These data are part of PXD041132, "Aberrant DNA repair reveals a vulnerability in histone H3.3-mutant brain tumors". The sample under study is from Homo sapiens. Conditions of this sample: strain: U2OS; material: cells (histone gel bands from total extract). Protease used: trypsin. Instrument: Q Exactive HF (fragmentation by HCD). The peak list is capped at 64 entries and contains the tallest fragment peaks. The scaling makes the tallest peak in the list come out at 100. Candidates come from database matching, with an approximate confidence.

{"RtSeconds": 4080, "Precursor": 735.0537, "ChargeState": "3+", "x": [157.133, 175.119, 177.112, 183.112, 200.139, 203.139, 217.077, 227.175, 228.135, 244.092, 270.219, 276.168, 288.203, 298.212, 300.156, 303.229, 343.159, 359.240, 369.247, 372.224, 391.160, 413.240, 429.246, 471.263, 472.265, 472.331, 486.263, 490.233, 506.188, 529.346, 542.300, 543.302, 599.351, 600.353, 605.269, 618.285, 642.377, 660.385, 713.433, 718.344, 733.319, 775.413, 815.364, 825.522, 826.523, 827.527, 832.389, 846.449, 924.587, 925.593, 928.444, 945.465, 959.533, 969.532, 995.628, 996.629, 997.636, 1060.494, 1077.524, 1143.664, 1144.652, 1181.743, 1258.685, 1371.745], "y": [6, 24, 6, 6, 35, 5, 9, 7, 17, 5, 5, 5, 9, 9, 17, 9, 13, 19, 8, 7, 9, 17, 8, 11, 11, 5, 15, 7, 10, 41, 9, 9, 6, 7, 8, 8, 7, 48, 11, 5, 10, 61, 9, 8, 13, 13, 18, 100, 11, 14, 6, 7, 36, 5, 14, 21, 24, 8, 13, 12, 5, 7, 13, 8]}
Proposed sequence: NLDFQDVLDK(prop)LADMGIAIR 90%
Elemental formula: C97H159N25O31S | Error: +1.7 ppm | Bonds covered: 17 of 18 | Protein match: RNA-splicing ligase RtcB homolog (RTCB, Q9Y3I0) | Position in protein: 442-460
Matched peaks:
175.119,y1+
288.203,y2+
359.240,y3+
472.331,y4+
529.346,y5+
660.385,y6+
775.413,y7+
846.449,y8+
959.533,y9+
1143.664,y10+
1258.685,y11+
1371.745,y12+
228.135,b2+
343.159,b3+
490.233,b4+
618.285,b5+
733.319,b6+
832.389,b7+
945.465,b8+
1060.494,b9+
471.263,y9-H2O++
815.364,b7-NH3+
928.444,b8-NH3+
200.139,a2+
244.092,int(QD)
270.219,int(K(prop)L-CO)
298.212,int(K(prop)L)
300.156,int(DK(prop))
369.247,int(K(prop)LA)
391.160,int(DFQ)
413.240,int(LDK(prop))
506.188,int(DFQD)